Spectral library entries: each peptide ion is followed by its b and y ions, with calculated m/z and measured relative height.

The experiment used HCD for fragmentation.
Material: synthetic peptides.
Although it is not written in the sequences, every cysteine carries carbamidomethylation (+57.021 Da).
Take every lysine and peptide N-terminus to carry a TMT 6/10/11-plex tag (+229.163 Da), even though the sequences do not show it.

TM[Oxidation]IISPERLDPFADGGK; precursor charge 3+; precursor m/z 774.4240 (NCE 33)
331.218 ... 4 (b1)
376.276 ... 2 (y1)
433.297 ... 1 (y2)
460.756 ... 3 (y7^2+)
478.253 ... 2 (b2)
490.319 ... 27 (y3)
587.329 ... 3 (b8^2+)
591.337 ... 2 (b3)
605.346 ... 4 (y4)
652.862 ... 6 (y10^2+)
676.383 ... 5 (y5)
701.384 ... 100 (b10^2+)
704.421 ... 3 (b4)
765.909 ... 4 (y12^2+)
791.453 ... 4 (b5)
809.425 ... 4 (y13^2+)
823.451 ... 3 (y6)
865.967 ... 4 (y14^2+)
916.477 ... 8 (b14^2+)
920.504 ... 54 (y7)
922.509 ... 4 (y15^2+)

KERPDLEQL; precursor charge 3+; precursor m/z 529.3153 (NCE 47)
132.102 ... 35 (y1)
294.218 ... 8 (b1^2+)
358.739 ... 17 (b2^2+)
436.790 ... 9 (b3^2+)
485.316 ... 6 (b4^2+)
542.829 ... 100 (b5^2+)
587.428 ... 3 (b1)
599.371 ... 9 (b6^2+)
663.893 ... 14 (b7^2+)
727.922 ... 2 (b8^2+)

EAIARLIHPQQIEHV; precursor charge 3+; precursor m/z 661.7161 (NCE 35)
255.145 ... 78 (y2)
359.213 ... 9 (b1)
384.188 ... 12 (y3)
498.824 ... 10 (b7^2+)
567.353 ... 73 (b8^2+)
615.880 ... 9 (b9^2+)
679.909 ... 50 (b10^2+)
743.938 ... 83 (b11^2+)
800.480 ... 38 (b12^2+)
850.442 ... 12 (y7)
865.002 ... 100 (b13^2+)
996.640 ... 6 (b7)
1133.699 ... 23 (b8)

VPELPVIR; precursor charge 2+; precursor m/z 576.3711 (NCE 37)
175.119 ... 25 (y1)
288.203 ... 2 (y2)
329.239 ... 55 (b1)
412.255 ... 2 (y7^2+)
484.324 ... 7 (y4)
555.334 ... 15 (b3)
597.408 ... 26 (y5)
668.418 ... 26 (b4)
726.451 ... 2 (y6)
765.471 ... 2 (b5)
823.504 ... 100 (y7)
864.539 ... 13 (b6)
977.623 ... 4 (b7)